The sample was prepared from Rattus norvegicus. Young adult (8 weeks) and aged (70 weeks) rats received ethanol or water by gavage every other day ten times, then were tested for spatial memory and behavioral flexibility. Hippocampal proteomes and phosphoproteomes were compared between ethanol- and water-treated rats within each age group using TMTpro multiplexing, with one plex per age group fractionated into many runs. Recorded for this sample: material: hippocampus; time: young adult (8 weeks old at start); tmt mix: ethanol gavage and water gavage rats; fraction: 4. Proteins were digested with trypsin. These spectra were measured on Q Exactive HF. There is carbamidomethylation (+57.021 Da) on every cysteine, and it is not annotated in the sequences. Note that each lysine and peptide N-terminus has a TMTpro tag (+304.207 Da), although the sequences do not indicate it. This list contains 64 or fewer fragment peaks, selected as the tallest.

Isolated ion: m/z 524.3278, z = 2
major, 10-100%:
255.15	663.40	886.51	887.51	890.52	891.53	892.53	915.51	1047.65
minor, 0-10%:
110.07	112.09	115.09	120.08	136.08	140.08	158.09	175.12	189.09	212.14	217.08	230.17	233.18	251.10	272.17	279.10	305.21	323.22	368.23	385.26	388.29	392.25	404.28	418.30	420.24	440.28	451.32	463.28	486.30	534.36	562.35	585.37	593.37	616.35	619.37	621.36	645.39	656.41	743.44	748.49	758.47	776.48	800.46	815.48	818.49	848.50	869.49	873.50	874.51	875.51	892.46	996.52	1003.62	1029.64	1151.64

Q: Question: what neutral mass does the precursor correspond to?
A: 1046.641 Da; that is (m/z − 1.00728) times 2.

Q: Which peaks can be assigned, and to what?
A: 112.09 [imm R-NH3] | 158.09 [y1-NH3] | 175.12 [y1] | 255.15 [y2-NH3] | 272.17 [y2] | 305.21 [tag ion] | 368.23 [y3-NH3] | 385.26 [y3] | 392.25 [b1] | 463.28 [b2] | 486.30 [y4] | 534.36 [a3] | 562.35 [b3] | 585.37 [y5] | 645.39 [b4-H2O] | 656.41 [y6] | 663.40 [b4] | 748.49 [a5] | 758.47 [b5-H2O] | 776.48 [b5] | 1047.65 [p]

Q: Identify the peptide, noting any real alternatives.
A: SAVTLPR
Chance of being right: 99%

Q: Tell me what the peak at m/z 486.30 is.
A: m/z 486.30 represents y4, namely the last 4 residues (TLPR), charge 1+.

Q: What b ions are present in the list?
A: b1, b2, b3, b4 and b5.

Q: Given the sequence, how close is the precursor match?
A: The error is +0.2 ppm, given a calculated m/z of 524.3277.